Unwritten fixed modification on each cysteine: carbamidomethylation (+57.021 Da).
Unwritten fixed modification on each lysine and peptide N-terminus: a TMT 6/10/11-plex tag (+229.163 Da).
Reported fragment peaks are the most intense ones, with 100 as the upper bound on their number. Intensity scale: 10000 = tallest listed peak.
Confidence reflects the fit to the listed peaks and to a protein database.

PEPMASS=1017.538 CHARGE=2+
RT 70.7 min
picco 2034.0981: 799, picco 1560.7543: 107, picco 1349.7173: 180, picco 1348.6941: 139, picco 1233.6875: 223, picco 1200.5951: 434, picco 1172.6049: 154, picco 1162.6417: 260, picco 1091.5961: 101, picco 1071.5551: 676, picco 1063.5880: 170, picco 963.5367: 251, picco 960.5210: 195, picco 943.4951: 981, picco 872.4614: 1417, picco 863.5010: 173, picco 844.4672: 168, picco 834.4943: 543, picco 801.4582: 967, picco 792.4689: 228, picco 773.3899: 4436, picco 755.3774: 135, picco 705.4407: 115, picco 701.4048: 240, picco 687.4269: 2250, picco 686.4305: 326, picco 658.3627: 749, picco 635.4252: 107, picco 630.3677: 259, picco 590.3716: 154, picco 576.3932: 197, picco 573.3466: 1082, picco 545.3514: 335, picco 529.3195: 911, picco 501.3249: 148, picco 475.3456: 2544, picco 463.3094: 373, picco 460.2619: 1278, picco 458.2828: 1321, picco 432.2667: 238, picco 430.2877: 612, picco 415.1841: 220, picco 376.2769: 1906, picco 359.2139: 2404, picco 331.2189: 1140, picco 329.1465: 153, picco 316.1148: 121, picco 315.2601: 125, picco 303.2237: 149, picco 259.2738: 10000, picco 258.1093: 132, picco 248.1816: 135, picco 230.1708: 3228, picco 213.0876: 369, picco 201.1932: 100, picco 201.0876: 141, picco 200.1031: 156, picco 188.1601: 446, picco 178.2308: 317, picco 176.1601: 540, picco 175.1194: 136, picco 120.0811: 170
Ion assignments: 376.2769 = y1, 475.3456 = y2, 590.3716 = y3, 687.4269 = y4, 834.4943 = y5, 963.5367 = y6, 1091.5961 = y7, 1162.6417 = y8, 359.2139 = b1, 458.2828 = b2, 529.3195 = b3, 658.3627 = b4, 773.3899 = b5, 872.4614 = b6, 943.4951 = b7, 1071.5551 = b8, 1200.5951 = b9, 573.3466 = y3-NH3, 755.3774 = b5-H2O, 331.2189 = a1, 430.2877 = a2, 501.3249 = a3, 630.3677 = a4, 844.4672 = a6, 1172.6049 = a9, 2034.0981 = precursor, 200.1031 = internal-AQ, 201.0876 = internal-AE, 213.0876 = internal-PD, 258.1093 = internal-QE, 316.1148 = internal-AED, 329.1465 = internal-AQE, 415.1841 = internal-VAED, 120.0811 = imm F, 230.1708 = whole tag
Best candidate: EVAEDVAQEFPDVK
Confidence: confident, 99%
Monoisotopic mass: 2033.0723 Da; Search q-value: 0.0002; From protein: 3-isopropylmalate dehydrogenase (leuB, P05645); Location: 204-217

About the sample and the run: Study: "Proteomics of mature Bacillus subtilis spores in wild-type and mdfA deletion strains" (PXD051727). Species: Bacillus subtilis PY79. The sample: strain: PY79; material: mature spores; extract: high pH reversed-phase peptide fraction; fraction: 1. Cleavage enzyme: trypsin. What were the spectra measured on? Orbitrap Fusion.